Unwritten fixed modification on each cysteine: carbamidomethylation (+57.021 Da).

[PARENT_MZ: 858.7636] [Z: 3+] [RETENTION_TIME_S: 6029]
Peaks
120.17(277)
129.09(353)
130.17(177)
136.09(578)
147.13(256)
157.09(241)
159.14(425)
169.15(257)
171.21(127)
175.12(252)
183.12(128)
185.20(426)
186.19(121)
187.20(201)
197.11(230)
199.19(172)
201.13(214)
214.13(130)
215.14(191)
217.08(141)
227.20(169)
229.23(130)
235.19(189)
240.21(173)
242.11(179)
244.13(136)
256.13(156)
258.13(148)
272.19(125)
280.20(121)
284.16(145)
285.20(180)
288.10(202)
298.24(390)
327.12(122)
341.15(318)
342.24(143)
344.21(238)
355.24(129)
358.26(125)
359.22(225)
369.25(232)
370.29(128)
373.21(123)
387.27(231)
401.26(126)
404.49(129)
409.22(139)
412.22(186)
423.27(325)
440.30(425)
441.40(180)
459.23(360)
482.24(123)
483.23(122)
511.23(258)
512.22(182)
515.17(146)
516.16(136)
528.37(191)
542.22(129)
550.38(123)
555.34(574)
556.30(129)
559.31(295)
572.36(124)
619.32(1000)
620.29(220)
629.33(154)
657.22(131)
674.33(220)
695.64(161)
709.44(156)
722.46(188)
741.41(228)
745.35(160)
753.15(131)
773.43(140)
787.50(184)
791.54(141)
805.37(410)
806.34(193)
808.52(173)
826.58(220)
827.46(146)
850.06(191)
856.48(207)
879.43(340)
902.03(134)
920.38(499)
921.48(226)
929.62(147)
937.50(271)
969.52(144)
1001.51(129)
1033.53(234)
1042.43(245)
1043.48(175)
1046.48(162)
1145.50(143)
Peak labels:
y1	147.13
y3	423.27
y5	619.32
y6	805.37
y7	920.38
y8	1033.53
b2	185.20
b3	298.24
b4	369.25
b7	709.44
b8	808.52
b9	879.43
b9++	440.30
y1-H2O	129.09
y2-H2O	258.13
b3-H2O	280.20
imm. Y	136.09
imm. W	159.14
y5 isotope	620.29
y6 isotope	806.34
y7 isotope	921.48
Putative peptide: LAIAPENVAYVGDDLIDWPVM(ox)EK
ID confidence: near certain
Alternatives: none in contention
Mods: oxidation on M21 | Calculated monoisotopic mass: 2573.2723 Da | Mass error: -1.3 ppm | Intensity explained: 33% | Bond coverage: 12 of 22 | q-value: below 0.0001 | Measured neutral mass: 2573.269 Da | Order not shown by the fragments: L1-A2, P5-N7, Y10-L15, P19-V20, M21-E22

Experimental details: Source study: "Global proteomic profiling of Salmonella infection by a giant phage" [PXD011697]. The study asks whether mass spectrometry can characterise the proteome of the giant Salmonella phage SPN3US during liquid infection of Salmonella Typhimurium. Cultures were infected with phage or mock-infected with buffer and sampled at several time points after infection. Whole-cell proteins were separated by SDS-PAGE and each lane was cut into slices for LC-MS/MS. Conditions of this sample: organism: Salmonella enterica serovar Typhimurium; material: cells; medium: M9CA medium with glucose. For digestion, trypsin was used. The spectra were recorded on Orbitrap Fusion Lumos. Fragment tolerance: 0.5 m/z.